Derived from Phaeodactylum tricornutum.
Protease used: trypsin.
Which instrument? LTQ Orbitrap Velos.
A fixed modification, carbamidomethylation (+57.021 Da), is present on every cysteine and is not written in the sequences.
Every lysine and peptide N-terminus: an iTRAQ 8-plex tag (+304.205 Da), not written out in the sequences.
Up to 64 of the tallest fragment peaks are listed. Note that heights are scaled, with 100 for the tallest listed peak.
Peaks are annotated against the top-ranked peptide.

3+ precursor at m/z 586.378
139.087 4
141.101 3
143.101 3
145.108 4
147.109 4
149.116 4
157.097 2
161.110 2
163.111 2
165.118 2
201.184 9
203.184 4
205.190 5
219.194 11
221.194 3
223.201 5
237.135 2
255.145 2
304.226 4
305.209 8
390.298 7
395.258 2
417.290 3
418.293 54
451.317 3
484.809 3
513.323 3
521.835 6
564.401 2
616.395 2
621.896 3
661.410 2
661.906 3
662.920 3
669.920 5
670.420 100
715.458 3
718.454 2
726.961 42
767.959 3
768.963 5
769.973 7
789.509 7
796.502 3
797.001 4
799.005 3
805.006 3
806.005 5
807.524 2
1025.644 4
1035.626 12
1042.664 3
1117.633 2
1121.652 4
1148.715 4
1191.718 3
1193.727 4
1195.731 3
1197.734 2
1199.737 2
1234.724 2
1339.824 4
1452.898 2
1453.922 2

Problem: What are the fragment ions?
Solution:
intact tag 305.209
a1 390.298
y4^2+ 395.258
b1 418.293
y1 451.317
b6^2+ 484.809
y6-17^2+ 513.323
y6^2+ 521.835
y2 564.401
b3 616.395
y8^2+ 621.896
y9-18^2+ 661.410
y9-17^2+ 661.906
y9^2+ 670.420
b4 715.458
y4 789.509
y6-17 1025.644
y6 1042.664
b8 1193.727
y9 1339.824

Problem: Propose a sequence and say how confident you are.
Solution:
1. LPTVPRPQLK: 99%

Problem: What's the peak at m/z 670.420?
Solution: The peak at m/z 670.420 is assigned to y9^2+, which represents the last 9 residues (PTVPRPQLK), charge 2+.

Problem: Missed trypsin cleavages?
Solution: None present.